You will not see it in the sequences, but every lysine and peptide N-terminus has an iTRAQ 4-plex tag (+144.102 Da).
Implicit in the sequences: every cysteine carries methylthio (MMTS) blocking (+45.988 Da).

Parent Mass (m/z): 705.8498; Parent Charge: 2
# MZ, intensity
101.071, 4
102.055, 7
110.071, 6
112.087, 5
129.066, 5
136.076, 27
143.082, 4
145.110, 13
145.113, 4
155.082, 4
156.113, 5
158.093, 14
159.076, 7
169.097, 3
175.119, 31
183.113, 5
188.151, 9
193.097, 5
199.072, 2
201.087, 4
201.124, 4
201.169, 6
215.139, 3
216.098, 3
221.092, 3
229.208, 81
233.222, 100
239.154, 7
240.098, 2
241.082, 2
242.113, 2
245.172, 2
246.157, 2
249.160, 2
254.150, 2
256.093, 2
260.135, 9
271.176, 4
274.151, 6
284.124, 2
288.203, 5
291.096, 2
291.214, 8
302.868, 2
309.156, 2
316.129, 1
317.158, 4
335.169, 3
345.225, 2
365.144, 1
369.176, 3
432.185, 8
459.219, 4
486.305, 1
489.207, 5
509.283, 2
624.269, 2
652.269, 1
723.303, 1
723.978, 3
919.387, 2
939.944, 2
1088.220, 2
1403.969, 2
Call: DGN[Deamidated]GYISAAELR
How sure: firm, 99%
Modified residues: deamidation on N3
Bonds covered: 7 of 11
Identified fragments: 175.119 (y1); 136.076 (imm. Y); 158.093 (y1-NH3); 145.110 (cleaved tag); 260.135 (b1); 432.185 (b3); 102.055 (imm. E); 288.203 (y2); 489.207 (b4); 112.087 (imm. R-NH3); 317.158 (b2); 271.176 (y2-NH3); 652.269 (b5)

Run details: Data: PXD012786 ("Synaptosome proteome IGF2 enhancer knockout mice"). Sampled organism(s): Mus musculus. An enhancer in the IGF2 locus found hypomethylated in neurons of people with major psychosis was deleted in mice to test its role in dopamine function. Striatal synaptosomes from wild-type and Igf2 enhancer knockout mice (two pools of three mice per genotype) were compared by iTRAQ 4-plex quantitative proteomics. The sample: strain: 129S1 background; material: striatal synaptosomes; itraq channels: wild type and Igf2 enhancer knockout striatum pools. The digesting enzyme was trypsin. Mass spectrometer used: Q Exactive.